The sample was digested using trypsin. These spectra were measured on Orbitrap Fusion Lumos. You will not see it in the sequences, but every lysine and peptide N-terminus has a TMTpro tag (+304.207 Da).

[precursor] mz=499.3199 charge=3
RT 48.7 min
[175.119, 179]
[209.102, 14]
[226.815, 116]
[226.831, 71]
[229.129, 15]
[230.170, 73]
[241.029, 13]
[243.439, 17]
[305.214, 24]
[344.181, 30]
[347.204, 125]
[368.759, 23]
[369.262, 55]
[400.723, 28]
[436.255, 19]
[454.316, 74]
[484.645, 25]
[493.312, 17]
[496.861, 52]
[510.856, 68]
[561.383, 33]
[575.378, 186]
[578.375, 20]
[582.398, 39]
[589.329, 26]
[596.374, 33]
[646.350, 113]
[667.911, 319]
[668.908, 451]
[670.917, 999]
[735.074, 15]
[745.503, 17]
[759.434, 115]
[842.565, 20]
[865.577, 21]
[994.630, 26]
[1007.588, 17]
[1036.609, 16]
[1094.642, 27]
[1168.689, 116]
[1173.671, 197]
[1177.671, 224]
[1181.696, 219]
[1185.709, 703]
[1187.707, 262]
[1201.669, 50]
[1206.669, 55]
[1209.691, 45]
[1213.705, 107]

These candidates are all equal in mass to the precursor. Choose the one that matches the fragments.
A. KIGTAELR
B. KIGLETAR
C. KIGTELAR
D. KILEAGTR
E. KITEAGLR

Chosen: B (KIGLETAR). Totals of matched b and y ions: 6 for A, 9 for B, 6 for C, 4 for D and 4 for E.

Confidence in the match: 99%
Labelled peaks: 575.378 b5++, 175.119 y1+, 347.204 y3+, 759.434 y7+, 646.350 y6+, 454.316 b3++, 510.856 b4++, 369.262 b1++, 589.329 y5+, 305.214 tag ion, 493.312 precursor-H2O+++, 229.129 y2-NH3+